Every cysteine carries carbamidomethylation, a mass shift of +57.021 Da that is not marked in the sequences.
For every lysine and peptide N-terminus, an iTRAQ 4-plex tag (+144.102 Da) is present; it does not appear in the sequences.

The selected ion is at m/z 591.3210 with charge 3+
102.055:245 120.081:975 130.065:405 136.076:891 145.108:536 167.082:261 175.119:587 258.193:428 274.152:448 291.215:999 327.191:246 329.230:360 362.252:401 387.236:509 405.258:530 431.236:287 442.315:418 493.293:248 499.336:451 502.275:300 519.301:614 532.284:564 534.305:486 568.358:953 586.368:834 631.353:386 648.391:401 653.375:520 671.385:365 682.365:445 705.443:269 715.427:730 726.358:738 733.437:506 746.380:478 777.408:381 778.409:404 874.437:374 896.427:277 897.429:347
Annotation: E immonium = 102.055, F immonium = 120.081, Y immonium = 136.076, tag ion = 145.108, b1 = 258.193, y1 = 291.215, b2 = 329.230, y2 = 405.258, b3 = 442.315, b4 = 499.336, y3-17 = 502.275, y3 = 519.301, b5-18 = 568.358, b5 = 586.368, y4 = 682.365, a6 = 705.443, b6-18 = 715.427, b6 = 733.437
Interpretation: LALGSFVEEYNNK
Est. probability: 99%
Next best: n/a
Mods: only the fixed ones; Chemical formula: C75[13C]6H126N18[15N]2O24; Calculated monoisotopic mass: 1770.9396 Da; Matched intensity: 54%; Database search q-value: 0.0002; Organism: Mus musculus; Stretches of unproven order: V7-E9

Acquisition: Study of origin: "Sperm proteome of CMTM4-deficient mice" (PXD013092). The sample analysed here came from Mus musculus. Recorded for this sample: material: sperm; itraq mix: Cmtm4 knockout and wild type. The proteins were cleaved with trypsin. Acquired on Q Exactive.